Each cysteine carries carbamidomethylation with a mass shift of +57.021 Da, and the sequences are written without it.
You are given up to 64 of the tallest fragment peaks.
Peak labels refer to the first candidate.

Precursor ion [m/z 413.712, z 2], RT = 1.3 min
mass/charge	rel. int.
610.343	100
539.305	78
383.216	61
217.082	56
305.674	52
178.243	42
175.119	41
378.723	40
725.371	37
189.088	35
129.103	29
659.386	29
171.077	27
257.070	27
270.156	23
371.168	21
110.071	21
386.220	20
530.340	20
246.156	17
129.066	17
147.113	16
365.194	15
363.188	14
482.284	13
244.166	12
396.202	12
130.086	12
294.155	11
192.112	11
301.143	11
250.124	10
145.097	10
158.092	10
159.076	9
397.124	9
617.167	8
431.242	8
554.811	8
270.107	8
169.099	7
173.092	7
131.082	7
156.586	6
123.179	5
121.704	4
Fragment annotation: 175.119 is y1 | 246.156 is y2 | 383.216 is y3 | 482.284 is y4 | 539.305 is y5 | 270.156 is y5²⁺ | 610.343 is y6 | 305.674 is y6²⁺ | 725.371 is y7 | 363.188 is y7²⁺ | 217.082 is b2 | 158.092 is y1-NH3 | 270.107 is b3-H2O | 189.088 is a2 | 129.066 is int AG | 294.155 is int GVH | 365.194 is int AGVH | 110.071 is imm H
Likeliest peptide: TDAGVHAR (0.99)
Calculated monoisotopic mass: 825.4093 Da
Intensity explained: 59%
Bonds covered: 7 of 7
Precursor neutral mass: 825.409 Da
Order taken from the database: none

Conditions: Species of origin: Moorella thermoacetica ATCC 39073. Recorded for this sample: strain: ATCC 39073. Protease used: trypsin. Instrument = Orbitrap Fusion Lumos; fragmentation = HCD.